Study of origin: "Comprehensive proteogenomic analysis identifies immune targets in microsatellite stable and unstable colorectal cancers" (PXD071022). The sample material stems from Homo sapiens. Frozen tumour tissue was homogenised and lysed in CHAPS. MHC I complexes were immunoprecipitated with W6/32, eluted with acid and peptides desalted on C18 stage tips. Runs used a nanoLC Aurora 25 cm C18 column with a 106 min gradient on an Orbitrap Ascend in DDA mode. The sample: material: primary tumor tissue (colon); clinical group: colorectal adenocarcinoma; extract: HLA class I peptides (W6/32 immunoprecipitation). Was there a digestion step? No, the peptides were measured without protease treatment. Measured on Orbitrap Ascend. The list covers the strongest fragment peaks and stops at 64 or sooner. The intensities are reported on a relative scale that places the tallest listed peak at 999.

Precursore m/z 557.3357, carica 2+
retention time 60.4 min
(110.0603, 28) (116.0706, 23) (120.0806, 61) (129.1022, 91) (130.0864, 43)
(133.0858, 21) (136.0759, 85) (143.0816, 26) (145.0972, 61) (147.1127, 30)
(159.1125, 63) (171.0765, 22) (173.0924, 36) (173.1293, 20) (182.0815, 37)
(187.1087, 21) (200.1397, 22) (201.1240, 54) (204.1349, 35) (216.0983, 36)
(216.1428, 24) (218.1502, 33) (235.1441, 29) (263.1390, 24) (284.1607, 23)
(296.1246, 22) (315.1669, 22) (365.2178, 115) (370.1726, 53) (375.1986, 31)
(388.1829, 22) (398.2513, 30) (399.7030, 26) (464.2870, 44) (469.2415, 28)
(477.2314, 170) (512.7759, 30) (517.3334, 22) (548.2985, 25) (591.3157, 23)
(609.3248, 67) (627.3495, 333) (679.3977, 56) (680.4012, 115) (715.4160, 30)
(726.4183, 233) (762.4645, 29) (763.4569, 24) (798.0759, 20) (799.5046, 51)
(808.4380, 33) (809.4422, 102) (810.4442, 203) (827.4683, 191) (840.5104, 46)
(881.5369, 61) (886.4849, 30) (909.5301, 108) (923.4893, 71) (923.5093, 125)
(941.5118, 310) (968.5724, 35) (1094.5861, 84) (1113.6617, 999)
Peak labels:
y1-H2O	129.1022
y1-NH3	130.0864
y1	147.1127
a2	159.1125
b2	187.1087
b3	315.1669
y9++	464.2870
b7	627.3495
b8	726.4183
y8	799.5046
precursor	1113.6617
Candidate: SVQGAALVQIK, probability 0.95
Calculated mass: 1112.6554 Da
Mass error: +1.3 ppm
Explained intensity: 39%
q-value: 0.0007
Source protein: NADPH oxidase organizer 1 (NOXO1, Q8NFA2)
Protein positions: 9-19
Species: Homo sapiens
Order not shown by the fragments: S1-V2, G4-L7, Q9-I10
Probable co-eluting peptide: ATNTVYVFAK, 2+, precursor 557.30. Ions: b2 173.0924, y2 218.1502, y3 365.2178, b4 388.1829, y7 827.4683, y8 941.5118